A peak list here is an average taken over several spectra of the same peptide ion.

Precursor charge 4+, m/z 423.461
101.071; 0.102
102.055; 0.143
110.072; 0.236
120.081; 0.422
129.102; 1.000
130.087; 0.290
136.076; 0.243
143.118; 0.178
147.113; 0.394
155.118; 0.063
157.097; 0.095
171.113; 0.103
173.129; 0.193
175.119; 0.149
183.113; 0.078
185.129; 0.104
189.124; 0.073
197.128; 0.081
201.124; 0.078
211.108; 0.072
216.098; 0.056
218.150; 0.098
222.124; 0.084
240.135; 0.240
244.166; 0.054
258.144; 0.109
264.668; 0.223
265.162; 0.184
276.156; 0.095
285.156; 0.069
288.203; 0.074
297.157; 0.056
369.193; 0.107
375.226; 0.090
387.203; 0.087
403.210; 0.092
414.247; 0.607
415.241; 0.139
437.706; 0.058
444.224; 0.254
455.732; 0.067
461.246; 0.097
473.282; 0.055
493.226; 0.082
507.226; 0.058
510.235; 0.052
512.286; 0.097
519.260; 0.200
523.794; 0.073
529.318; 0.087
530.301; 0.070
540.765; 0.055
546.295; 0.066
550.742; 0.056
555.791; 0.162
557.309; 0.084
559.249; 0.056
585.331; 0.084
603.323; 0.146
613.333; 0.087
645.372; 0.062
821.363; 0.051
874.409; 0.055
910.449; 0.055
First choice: QKFGINENM(ox)THVEK
Estimated probability: 99%
Modified residues: oxidation on M9
Molecular formula: C72H115N21O24S
Residues whose order the peaks leave open: Q1-G4, N6-E7, N8-M9
Assignments: 147.113 (y1), 276.156 (y2), 375.226 (y3), 512.286 (y4), 613.333 (y5), 874.409 (y7), 437.706 (y7++), 559.249 (y9++), 461.246 (b4), 129.102 (y1-H2O), 130.087 (y1-NH3), 258.144 (y2-H2O), 493.226 (y8-H2O++), 550.742 (y9-NH3++), 240.135 (b2-NH3), 120.081 (b2-H2O++), 387.203 (b3-NH3), 444.224 (b4-NH3), 222.124 (b4-H2O++), 557.309 (b5-NH3), 101.071 (a1), 285.156 (int. GIN), 102.055 (immonium E), 110.072 (immonium H)

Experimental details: The sample under study is from Escherichia coli. Fragmentation technique: HCD.